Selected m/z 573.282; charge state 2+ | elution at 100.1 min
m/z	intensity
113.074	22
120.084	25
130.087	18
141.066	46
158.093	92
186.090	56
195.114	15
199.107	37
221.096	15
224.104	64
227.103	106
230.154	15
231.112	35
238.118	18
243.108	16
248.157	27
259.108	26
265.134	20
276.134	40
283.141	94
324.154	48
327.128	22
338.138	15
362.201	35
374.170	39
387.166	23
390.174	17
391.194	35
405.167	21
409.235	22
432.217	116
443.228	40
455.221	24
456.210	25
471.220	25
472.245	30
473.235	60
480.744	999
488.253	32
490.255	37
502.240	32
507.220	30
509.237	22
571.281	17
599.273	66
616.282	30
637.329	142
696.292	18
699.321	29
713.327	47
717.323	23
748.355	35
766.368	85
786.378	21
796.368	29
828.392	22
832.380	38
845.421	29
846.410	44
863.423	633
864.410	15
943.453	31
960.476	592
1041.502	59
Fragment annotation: [(130.087, "y(1)-NH3"), (158.093, "a(2)"), (186.090, "b(2)"), (195.114, "int. PP"), (199.107, "int. PE-CO"), (227.103, "int. PE"), (230.154, "y(2)-H2O"), (243.108, "int. QN"), (248.157, "y(2)"), (265.134, "b(3)-H2O"), (276.134, "int. FQ"), (283.141, "b(3)"), (324.154, "int. PPE"), (362.201, "y(3)"), (374.170, "int. PEF"), (390.174, "int. FQN"), (432.217, "y(7)(2+)"), (471.220, "int. PPEF"), (472.245, "y(4)-H2O"), (473.235, "y(4)-NH3"), (480.744, "y(8)(2+)"), (490.255, "y(4)"), (509.237, "b(5)"), (637.329, "y(5)"), (713.327, "int. PPEFQN"), (717.323, "int. PEFQNT"), (748.355, "y(6)-H2O"), (766.368, "y(6)"), (845.421, "y(7)-H2O"), (846.410, "y(7)-NH3"), (863.423, "y(7)"), (943.453, "y(8)-NH3"), (960.476, "y(8)")]
Proposed peptides:
  NAPPEFQNTK (99%)
Molecular formula: C50H76N14O17
Calculated mass: 1144.5513 Da
Share of listed intensity explained: 80%
Cleavages seen: 7 of 9
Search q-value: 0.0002
Protein: Oxygen-evolving enhancer protein 1-1, chloroplastic (PSBO1, P23321)
Position in protein: 153-162
Protein's organism: Arabidopsis thaliana
Measured neutral mass: 1144.549 Da
Residues the ladder does not order: N1-A2, T9-K10

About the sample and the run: The sample was prepared from Arabidopsis thaliana. The sample was digested using trypsin. Note that the instrument was TripleTOF 5600.